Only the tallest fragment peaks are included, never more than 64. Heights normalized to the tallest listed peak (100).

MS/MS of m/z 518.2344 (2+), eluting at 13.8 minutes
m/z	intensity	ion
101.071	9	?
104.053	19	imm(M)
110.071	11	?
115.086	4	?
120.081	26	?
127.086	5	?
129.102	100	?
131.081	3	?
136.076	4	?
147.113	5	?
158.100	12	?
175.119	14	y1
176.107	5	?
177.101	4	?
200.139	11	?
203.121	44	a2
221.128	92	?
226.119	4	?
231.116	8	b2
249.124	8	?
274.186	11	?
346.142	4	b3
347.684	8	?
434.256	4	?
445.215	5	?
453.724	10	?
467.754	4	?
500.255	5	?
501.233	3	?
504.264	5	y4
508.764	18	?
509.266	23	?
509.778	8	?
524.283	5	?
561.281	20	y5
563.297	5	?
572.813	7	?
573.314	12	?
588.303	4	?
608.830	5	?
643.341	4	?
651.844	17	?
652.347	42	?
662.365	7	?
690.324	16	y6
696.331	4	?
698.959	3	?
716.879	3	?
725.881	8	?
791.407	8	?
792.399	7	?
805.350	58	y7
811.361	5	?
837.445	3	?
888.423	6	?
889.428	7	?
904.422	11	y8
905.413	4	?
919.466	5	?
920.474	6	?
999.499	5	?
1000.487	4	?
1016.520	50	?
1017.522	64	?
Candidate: MVDEGPTMR
Estimated confidence: secure, 99%
Competing matches: none in contention
Elemental formula: C41H70N12O15S2
Calculated mass: 1034.4525 Da
Precursor error: +1.7 ppm
Intensity explained: 22%
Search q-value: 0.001
Protein match: Large ribosomal subunit protein uL22 (rplV, B2UMT4)
Location: 75-83
Termini: one end was not made by the enzyme
Order not fixed by the main ion series: P6-M8

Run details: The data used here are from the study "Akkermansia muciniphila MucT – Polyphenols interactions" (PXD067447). Source species: Akkermansia muciniphila ATCC BAA-835. Recorded for this sample: strain: MucT (ATCC BAA-835); material: cells; medium: basal medium; treatment: vehicle control; time: 12 h. The peptides result from digestion with trypsin. Run on Orbitrap Exploris 480, fragmented with HCD.